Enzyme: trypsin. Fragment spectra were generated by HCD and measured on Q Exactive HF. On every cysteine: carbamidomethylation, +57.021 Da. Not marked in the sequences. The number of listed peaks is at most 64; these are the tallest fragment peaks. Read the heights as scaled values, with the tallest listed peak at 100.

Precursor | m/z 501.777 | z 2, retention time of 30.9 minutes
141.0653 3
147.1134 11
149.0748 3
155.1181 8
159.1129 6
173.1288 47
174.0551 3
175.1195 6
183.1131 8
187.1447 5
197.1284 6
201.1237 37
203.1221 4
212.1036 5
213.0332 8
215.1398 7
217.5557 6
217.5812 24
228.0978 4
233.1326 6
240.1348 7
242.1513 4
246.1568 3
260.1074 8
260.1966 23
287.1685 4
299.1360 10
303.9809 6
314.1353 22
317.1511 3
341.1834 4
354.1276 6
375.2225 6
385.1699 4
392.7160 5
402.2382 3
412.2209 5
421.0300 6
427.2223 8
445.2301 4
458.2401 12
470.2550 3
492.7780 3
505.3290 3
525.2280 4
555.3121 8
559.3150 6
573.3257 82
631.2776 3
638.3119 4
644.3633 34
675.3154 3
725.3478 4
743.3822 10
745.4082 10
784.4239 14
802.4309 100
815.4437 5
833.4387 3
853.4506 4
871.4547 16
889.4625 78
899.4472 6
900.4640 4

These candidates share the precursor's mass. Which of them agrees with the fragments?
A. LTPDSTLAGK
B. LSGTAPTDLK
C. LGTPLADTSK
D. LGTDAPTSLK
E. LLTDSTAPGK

LSGTAPTDLK, option B.

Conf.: near certain, 99%
Identified fragments:
802.4309	y(8)
573.3257	y(5)
889.4625	y(9)
173.1288	a(2)
201.1237	b(2)
644.3633	y(6)
260.1966	y(2)
314.1353	internal PTD
871.4547	y(9)-H2O
784.4239	y(8)-H2O
147.1134	y(1)
745.4082	y(7)
555.3121	y(5)-H2O
183.1131	b(2)-H2O
427.2223	internal PTDL
240.1348	b(3)-H2O
375.2225	y(3)
412.2209	b(5)-H2O
392.7160	y(8)-H2O^2+
341.1834	b(4)-H2O
445.2301	y(9)^2+
287.1685	y(5)^2+
725.3478	b(8)-H2O
385.1699	internal APTD
492.7780	prec-H2O^2+